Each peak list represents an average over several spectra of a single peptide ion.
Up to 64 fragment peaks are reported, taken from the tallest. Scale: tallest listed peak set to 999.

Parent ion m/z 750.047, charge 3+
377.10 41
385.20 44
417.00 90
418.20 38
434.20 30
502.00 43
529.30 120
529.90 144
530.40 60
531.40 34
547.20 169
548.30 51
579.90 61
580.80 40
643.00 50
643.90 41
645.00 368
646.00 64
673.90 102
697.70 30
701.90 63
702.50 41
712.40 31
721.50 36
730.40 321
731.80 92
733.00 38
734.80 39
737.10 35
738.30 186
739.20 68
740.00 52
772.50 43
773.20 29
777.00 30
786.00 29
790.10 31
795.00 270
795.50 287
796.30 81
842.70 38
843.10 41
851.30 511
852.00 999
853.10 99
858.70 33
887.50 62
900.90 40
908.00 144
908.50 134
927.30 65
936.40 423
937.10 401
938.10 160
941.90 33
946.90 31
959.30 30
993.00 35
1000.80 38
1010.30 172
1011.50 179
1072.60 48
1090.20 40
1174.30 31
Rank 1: DNFGIIEGLMTTVHATTATQK
Conf.: 0.99
Competing matches: n/a
Chemical formula: C97H158N26O33S; Theoretical neutral mass: 2247.1205 Da; Bonds covered: 9 of 20; Organism: Escherichia coli
Fragment matches:
  579.90 y11 2+
  645.00 y12 2+
  701.90 y13 2+
  730.40 y14 2+
  795.00 y15 2+
  908.00 y17 2+
  936.40 y18 2+
  1010.30 y19 2+
  673.90 y19 3+
  377.10 b3
  434.20 b4
  547.20 b5
  417.00 b4-NH3
  529.30 y10 2+ or b5-H2O
  851.30 y16 2+ or b16 2+

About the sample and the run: The sample was taken from Escherichia coli. Spectra were acquired by CID fragmentation. Expect fragment mass errors of up to 0.5 m/z.